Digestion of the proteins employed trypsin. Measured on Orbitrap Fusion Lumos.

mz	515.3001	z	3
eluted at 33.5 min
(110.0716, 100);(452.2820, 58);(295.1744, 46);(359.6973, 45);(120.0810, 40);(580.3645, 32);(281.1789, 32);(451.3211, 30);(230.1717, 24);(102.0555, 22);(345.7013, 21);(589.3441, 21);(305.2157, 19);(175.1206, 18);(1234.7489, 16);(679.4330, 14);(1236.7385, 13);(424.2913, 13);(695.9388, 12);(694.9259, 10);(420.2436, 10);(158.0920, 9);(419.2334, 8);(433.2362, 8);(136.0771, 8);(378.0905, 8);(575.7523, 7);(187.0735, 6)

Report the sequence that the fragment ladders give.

The precursor ion (m/z 515.3001, charge 3+) has a neutral mass of 1542.878 Da.

y series, read from the C-terminus, beginning at water plus a proton (19.018):
y1 451.3211: +432.3033 = K(+304.21)
y2 580.3645: +129.0434 = E
y3 679.4330: +99.0685 = V
MH+ - last y ion: 864.45 = unidentified residues

The b ions, taken from the N-terminus, build up from a proton (1.007):
b1 452.2820: +451.2747 = F with the terminal +304.21
b2 589.3441: +137.0621 = H

Between the cleavages of b 589.3441 and y 679.4330, by the precursor mass: 276.12 = a mass that would fit E + F

Sequence with mass gaps: [+304.2071]-FH<276.12>VEK[+304.2071].

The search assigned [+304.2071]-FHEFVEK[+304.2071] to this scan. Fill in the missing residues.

Gap 276.12 -> EF (276.111)
Whole peptide: calculated 1542.869 Da, measured 1542.878.

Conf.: 99%
Fragment assignments: 451.3211 (y1), 580.3645 (y2), 679.4330 (y3), 452.2820 (b1), 589.3441 (b2), 295.1744 (b2^2), 359.6973 (b3^2), 433.2362 (b4^2), 424.2913 (a1), 102.0555 (imm E), 110.0716 (imm H), 120.0810 (imm F), 305.2157 (tag ion)